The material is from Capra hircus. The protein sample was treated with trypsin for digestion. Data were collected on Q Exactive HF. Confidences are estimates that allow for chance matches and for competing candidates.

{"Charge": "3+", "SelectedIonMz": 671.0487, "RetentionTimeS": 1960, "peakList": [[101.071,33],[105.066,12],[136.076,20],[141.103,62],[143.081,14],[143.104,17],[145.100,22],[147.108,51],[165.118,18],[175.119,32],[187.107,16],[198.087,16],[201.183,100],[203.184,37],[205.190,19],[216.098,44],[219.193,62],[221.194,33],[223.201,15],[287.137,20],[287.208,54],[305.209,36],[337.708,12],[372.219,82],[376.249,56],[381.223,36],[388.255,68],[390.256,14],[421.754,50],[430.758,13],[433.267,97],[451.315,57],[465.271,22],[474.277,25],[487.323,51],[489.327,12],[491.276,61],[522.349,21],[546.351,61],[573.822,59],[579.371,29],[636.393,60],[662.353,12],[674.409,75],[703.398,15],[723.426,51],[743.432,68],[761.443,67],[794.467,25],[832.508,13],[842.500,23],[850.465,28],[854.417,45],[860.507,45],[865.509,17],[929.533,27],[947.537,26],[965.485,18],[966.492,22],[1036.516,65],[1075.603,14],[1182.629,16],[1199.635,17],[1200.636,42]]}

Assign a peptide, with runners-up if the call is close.
- [+304.2054]-QLQSVSQAAASGGAK[+304.2054] | confident

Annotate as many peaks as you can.
- b1, 433.267
- b3, 674.409
- b4-H2O, 743.432
- b4, 761.443
- b2, 546.351
- y4, 636.393
- y1, 451.315
- y5, 723.426
- b5, 860.507
- internal-ASG, 216.098
- b9-NH3, 1200.636
- whole tag, 305.209
- imm. Q, 101.071
- y3, 579.371
- b6-H2O, 929.533
- b6, 947.537
- y6, 794.467
- b5-H2O, 842.500
- y2, 522.349
- y7, 865.509
- internal-ASG-H2O, 198.087
- b7, 1075.603
- a5, 832.508

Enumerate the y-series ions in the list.
y1, y2, y3, y4, y5, y6 and y7.

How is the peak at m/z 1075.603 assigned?
The peak at m/z 1075.603 is the ion b7, which here means the first 7 residues (QLQSVSQ), charge 1+.

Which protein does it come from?
Cytoplasmic dynein 1 heavy chain 1 (DYNC1H1, A0A452FYL3), residues 4483 to 4497; it is shared, with other genes numbering 1.